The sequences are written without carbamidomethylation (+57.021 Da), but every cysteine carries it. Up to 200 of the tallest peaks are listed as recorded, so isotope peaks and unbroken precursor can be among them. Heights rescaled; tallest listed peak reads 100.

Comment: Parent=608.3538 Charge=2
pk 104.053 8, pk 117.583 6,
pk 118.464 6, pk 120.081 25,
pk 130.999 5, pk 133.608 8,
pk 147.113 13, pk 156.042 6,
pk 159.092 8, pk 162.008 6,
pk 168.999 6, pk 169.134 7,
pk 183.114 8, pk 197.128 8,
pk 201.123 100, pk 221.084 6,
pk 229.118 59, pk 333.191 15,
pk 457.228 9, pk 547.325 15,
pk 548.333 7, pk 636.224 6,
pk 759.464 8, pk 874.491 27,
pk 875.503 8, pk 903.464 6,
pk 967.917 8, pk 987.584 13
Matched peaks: 147.113 y1 +K | 333.191 y2 +W | 547.325 y4 +TL | 759.464 y6 +LV | 874.491 y7 +D | 987.584 y8 +I | 229.118 b2 +DL | 457.228 b4 +ID | 201.123 a2 | 159.092 imm(W) | 548.333 y4 isotope
Likeliest peptide: DLIDLVTLWK
Est. probability: 0.99
Mods: none
Calculated mass: 1214.6911 Da
Mass error: +1.6 ppm
Matched intensity: 67%
Backbone bonds with an ion: 6 of 9
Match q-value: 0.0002
From protein: F-box only protein 44 (FBXO44, Q9H4M3)
Location: 39-48
Order taken from the database: D1-L2, L5-V6, T7-L8

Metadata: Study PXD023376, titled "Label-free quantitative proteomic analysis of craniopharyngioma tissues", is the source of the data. The origin of the sample is Homo sapiens. Frozen tumor tissue digested with trypsin; label-free nanoLC-MS/MS on Ultimate 3000 RSLC with EASY-Spray C18 50 cm column coupled to Q Exactive Plus, data-dependent top-15 HCD acquisition. The sample: material: tumor tissue; clinical group: adamantinomatous craniopharyngioma. For digestion, trypsin was used. MS/MS on Q Exactive Plus, fragmentation by HCD.